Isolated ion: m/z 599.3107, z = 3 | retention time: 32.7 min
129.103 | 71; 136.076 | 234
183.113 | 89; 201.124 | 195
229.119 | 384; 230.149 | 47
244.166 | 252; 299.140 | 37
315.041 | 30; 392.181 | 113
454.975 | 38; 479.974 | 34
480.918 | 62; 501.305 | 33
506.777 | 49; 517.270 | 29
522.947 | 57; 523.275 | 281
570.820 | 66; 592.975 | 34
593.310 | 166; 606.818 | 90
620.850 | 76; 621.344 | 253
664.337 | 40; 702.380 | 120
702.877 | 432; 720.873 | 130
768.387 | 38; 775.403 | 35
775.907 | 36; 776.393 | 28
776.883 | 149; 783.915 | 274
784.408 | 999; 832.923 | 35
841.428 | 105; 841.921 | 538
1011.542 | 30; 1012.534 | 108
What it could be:
  LDYYTKPQ(deam)GLDKEPK: 99%
Elemental formula: C82H126N18O27
Taxon: Homo sapiens
Measured neutral mass: 1794.910 Da
Order taken from the database: P7-D11, K12-E13, P14-K15
Peak assignments:
y2: 244.166
y4: 501.305
y9: 1012.534
y9++: 506.777
y10++: 570.820
y11++: 621.344
y12++: 702.877
y13++: 784.408
y13+++: 523.275
y14++: 841.921
b2: 229.119
b3: 392.181
b13++: 776.883
y1-H2O: 129.103
y13-H2O++: 775.403
y14-H2O++: 832.923
a2: 201.124
p-H2O+++: 593.310
internal TK: 230.149
Y immonium: 136.076
y13-H2O++ isotope: 775.907

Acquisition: The sample analysed here came from Homo sapiens. The proteins had been digested by trypsin. Fragmentation was done with HCD.